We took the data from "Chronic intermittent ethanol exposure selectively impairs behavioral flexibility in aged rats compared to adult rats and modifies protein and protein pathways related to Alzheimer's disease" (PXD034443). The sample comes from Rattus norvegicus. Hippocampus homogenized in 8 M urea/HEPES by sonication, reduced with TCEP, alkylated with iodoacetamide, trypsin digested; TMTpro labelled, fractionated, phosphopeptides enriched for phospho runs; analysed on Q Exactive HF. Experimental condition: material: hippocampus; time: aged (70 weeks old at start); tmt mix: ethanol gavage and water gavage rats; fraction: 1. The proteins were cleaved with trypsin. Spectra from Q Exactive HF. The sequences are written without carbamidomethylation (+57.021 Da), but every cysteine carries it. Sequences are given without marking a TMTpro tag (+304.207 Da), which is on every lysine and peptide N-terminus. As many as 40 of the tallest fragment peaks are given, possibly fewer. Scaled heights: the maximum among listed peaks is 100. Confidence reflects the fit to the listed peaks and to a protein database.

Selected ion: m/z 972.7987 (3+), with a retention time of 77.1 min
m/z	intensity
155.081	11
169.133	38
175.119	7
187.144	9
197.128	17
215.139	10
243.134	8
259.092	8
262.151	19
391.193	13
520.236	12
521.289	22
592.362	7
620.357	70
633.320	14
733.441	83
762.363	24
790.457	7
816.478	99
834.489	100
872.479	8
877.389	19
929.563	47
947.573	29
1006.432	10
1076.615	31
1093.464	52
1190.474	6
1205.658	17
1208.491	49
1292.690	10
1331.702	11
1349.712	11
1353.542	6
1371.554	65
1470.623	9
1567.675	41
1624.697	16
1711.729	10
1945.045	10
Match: SEVITIEESGPVYDSEDELEESR
Posterior probability: 0.99
PTMs: only the fixed ones
Elemental formula: C117[13C]7H195N27[15N]2O51
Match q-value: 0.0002
Source protein: CRACD like (Cracdl, A0A8I6AQQ3)
Location: 88-110
Species: Rattus norvegicus
Peak annotations:
155.081: internal-GP
169.133: internal-PV-CO
175.119: y1
187.144: internal-IT-CO
197.128: internal-PV
215.139: internal-IT
243.134: internal-IE
259.092: internal-EE
262.151: y2
391.193: y3
520.236: y4
521.289: b2
592.362: a3
620.357: b3
633.320: y5
733.441: b4
762.363: y6
816.478: b5-H2O
834.489: b5
877.389: y7
929.563: b6-H2O
947.573: b6
1006.432: y8
1076.615: b7
1093.464: y9
1190.474: y10-H2O
1205.658: b8
1208.491: y10
1292.690: b9
1331.702: b10-H2O
1349.712: b10
1353.542: y11-H2O
1371.554: y11
1470.623: y12
1567.675: y13
1624.697: y14
1711.729: y15